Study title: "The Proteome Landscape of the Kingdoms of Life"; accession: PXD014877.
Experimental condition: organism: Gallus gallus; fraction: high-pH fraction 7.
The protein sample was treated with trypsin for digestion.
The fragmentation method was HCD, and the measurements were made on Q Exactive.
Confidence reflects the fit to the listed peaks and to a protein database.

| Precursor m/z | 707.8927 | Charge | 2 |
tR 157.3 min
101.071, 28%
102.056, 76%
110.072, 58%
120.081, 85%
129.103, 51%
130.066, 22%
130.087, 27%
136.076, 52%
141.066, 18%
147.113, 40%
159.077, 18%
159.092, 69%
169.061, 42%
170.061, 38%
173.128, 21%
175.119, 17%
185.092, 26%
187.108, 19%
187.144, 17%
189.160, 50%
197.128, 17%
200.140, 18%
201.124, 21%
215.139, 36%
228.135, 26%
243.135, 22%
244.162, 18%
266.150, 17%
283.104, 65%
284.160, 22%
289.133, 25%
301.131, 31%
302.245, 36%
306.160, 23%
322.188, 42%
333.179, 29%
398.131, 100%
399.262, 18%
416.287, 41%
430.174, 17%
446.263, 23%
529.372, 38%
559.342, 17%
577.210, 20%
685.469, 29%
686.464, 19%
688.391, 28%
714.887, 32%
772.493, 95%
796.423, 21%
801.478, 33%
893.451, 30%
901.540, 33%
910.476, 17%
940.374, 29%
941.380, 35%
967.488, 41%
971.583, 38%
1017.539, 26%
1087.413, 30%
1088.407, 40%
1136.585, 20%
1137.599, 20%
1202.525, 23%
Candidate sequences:
- VSEQGLIEILE(cam)K [40%]
- other [60%]
Identified fragments: 101.07: imm Q, 102.06: imm E, 129.10: y1-H2O, 130.09: y1-NH3, 147.11: y1, 187.11: b2, 333.18: y2, 446.26: y3, 559.34: y4, 688.39: y5, 801.48: y6, 971.58: y8